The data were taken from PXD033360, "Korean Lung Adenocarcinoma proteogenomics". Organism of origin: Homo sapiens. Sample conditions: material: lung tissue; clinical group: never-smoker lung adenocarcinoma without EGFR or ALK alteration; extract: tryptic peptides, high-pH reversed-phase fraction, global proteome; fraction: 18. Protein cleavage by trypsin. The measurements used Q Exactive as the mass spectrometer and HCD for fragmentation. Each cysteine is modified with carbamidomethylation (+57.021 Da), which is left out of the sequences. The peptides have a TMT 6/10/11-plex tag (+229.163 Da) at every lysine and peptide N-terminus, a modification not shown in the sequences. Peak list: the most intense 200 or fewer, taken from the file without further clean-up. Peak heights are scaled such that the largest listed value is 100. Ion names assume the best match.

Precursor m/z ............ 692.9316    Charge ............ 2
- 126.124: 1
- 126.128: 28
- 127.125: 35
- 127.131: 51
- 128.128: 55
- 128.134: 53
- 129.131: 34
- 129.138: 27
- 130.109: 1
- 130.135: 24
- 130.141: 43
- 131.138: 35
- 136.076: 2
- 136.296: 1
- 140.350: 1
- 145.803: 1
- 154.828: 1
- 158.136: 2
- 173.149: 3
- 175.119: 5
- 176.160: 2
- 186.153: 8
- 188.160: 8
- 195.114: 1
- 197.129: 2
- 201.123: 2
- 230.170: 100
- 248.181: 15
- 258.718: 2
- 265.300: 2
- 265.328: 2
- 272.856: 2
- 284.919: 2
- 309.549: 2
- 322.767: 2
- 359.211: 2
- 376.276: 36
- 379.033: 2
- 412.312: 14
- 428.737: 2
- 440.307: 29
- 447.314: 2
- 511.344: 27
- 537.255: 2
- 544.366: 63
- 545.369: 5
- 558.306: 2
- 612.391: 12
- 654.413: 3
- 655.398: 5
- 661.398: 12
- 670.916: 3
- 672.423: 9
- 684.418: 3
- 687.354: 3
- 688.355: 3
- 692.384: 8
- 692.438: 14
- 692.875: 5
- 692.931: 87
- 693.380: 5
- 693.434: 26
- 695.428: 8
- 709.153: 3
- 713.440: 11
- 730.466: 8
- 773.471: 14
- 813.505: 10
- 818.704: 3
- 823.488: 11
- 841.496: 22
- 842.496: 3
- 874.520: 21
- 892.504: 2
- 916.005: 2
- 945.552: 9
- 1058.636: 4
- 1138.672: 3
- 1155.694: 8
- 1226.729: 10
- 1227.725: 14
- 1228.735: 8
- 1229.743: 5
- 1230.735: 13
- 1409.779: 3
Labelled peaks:
| m/z | ion |
|---|---|
| 126.124 | reporter |
| 126.128 | reporter |
| 127.125 | reporter |
| 127.131 | reporter |
| 128.128 | reporter |
| 128.134 | reporter |
| 129.131 | reporter |
| 129.138 | reporter |
| 130.135 | reporter |
| 130.141 | reporter |
| 131.138 | reporter |
| 230.170 | whole tag |
| 376.276 | y1 |
| 412.312 | a2 |
| 440.307 | b2 |
| 447.314 | y2 |
| 511.344 | b3 |
| 544.366 | y3 |
| 545.369 | y3+i |
| 612.391 | b4 |
| 654.413 | y4-H2O |
| 655.398 | y4-NH3 |
| 672.423 | y4 |
| 684.418 | precursor-NH3^2 |
| 692.931 | precursor^2 |
| 693.434 | precursor^2+i |
| 695.428 | b5-H2O |
| 713.440 | b5 |
| 773.471 | y5 |
| 813.505 | a6 |
| 823.488 | b6-H2O |
| 841.496 | b6 |
| 842.496 | b6+i |
| 874.520 | y6 |
| 945.552 | y7 |
| 1058.636 | y8 |
Best candidate: PLATTQPAK 0.99
Matched intensity: 81%
Cleavages seen: 8 of 8
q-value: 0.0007
Protein's organism: Homo sapiens
Precursor neutral mass: 1383.849 Da
Residues the ladder does not order: none